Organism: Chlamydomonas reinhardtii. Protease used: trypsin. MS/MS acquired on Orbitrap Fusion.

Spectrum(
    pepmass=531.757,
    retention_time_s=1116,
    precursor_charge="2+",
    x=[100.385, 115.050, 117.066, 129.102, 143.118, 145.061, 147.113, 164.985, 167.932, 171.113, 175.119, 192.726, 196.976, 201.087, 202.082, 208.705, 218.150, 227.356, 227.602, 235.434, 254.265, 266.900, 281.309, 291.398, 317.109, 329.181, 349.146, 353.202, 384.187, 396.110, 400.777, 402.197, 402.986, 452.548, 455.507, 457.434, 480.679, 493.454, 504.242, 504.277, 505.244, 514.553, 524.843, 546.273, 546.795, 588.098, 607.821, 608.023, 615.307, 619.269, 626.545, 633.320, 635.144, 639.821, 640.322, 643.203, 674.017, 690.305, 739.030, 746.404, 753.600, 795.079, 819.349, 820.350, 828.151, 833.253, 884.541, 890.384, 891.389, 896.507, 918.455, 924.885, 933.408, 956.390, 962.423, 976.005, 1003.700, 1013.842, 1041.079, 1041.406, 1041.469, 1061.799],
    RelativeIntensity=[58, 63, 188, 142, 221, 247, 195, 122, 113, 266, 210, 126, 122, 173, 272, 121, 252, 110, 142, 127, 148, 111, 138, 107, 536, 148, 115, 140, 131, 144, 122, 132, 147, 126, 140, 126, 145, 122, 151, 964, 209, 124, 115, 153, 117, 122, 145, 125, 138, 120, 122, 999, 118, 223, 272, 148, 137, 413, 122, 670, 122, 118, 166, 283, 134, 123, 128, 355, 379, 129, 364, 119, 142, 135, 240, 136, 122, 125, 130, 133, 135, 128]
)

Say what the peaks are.
y1 +K = 147.113; y2 +A = 218.150; y5 +SAQ = 504.277; y6 +E = 633.320; y7 +L = 746.404; y9 +GD = 918.455; b2 +SG = 145.061; b3 +G = 202.082; b4 +D = 317.109; y1-H2O = 129.102; y3-NH3 = 329.181; y6-H2O = 615.307; a2 = 117.066

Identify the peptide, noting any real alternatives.
SGGDLESAQAK
Confidence: confident

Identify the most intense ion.
mz=633.320; ion=y6; description=the last 6 residues (ESAQAK), charge 1+

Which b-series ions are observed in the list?
b2, b3 and b4.

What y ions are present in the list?
y1, y2, y5, y6, y7 and y9.